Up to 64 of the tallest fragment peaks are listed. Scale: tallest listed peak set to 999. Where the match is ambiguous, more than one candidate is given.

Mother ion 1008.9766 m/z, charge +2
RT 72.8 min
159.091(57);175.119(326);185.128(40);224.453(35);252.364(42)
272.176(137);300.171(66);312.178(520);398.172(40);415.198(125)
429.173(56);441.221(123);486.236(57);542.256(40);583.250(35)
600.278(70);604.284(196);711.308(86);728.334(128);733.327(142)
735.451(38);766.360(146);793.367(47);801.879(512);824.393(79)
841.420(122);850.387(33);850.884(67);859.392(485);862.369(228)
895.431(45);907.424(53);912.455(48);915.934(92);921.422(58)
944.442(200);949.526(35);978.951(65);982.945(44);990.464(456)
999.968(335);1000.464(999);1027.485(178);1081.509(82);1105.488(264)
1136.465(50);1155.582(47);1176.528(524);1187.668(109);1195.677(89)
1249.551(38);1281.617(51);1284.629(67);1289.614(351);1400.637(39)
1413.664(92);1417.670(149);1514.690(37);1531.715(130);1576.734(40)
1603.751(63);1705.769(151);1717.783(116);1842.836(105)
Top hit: WLDANQLADKEEYEHR
Conf.: 99%
Calculated mass: 2015.9337 Da
Precursor error: +2.4 ppm
Share of listed intensity explained: 88%
Bond coverage: 15 of 15
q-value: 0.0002
Taxon: Drosophila melanogaster
Precursor neutral mass: 2015.939 Da
Residues the ladder does not order: none
Peak annotations: y1 (175.119) | y2 (312.178) | y3 (441.221) | y4 (604.284) | y5 (733.327) | y6 (862.369) | y7 (990.464) | y8 (1105.488) | y9 (1176.528) | y10 (1289.614) | y11 (1417.670) | y12 (1531.715) | y12++ (766.360) | y13++ (801.879) | y14 (1717.783) | y14++ (859.392) | y15++ (915.934) | b2 (300.171) | b3 (415.198) | b4 (486.236) | b5 (600.278) | b6 (728.334) | b7 (841.420) | b8 (912.455) | b9 (1027.485) | b10 (1155.582) | b11 (1284.629) | b12 (1413.664) | b13 (1576.734) | b14 (1705.769) | b15 (1842.836) | y11-NH3 (1400.637) | y12-NH3 (1514.690) | y13-NH3++ (793.367) | y14-H2O++ (850.387) | y14-NH3++ (850.884) | y15-NH3++ (907.424) | b5-NH3 (583.250) | b6-NH3 (711.308) | b7-NH3 (824.393) | b8-NH3 (895.431) | a2 (272.176) | parent-H2O++ (999.968) | parent-NH3++ (1000.464) | internal LA (185.128) | internal DANQ (429.173) | imm(W) (159.091)

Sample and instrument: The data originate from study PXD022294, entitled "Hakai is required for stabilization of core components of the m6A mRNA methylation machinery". Sample from Drosophila melanogaster. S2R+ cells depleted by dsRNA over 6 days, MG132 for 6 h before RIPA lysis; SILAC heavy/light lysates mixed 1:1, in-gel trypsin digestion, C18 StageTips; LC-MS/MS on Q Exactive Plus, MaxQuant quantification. Recorded for this sample: strain: S2R+; material: cells; silac mix: Hakai knockdown (heavy) vs lacZ control knockdown (light), forward. Digestion was done with trypsin. For these measurements the instrument was Q Exactive Plus and fragmentation was done by HCD.